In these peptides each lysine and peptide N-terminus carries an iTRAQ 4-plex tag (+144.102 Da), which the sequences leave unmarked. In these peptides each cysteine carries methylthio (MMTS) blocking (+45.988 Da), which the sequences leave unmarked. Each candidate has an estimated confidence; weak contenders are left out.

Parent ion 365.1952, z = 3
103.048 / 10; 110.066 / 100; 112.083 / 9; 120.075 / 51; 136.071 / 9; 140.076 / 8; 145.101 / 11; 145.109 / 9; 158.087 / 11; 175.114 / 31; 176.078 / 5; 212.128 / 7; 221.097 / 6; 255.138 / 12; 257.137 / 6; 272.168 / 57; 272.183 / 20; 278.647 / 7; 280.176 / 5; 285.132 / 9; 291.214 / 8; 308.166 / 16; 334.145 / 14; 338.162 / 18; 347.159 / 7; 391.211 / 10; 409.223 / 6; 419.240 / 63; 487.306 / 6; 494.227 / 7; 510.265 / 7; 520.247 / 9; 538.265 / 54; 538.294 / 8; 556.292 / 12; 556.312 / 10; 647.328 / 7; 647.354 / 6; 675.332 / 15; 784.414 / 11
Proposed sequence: YTEHFPR - 90%
Modified residues: only the fixed ones
Calculated mass: 1092.5474 Da
Error: +14.9 ppm
Cleavages seen: 4 of 6
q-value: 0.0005
Precursor neutral mass: 1092.564 Da
Order taken from the database: Y1-T2, P6-R7
Marked peaks:
ion	m/z
y_2	272.17
y_3	419.24
y_4	556.29
b_2	409.22
b_3	538.27
b_4	675.33
b_4^2	338.16
b_2-H2O	391.21
b_3-H2O	520.25
a_1	280.18
a_3	510.27
a_4	647.33
whole tag	145.11

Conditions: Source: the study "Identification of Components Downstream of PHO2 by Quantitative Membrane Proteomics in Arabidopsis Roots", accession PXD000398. The material is from Arabidopsis thaliana. Sample conditions: material: root; fraction: SCX fraction 48. The peptides result from digestion with trypsin. MS used: TripleTOF 5600.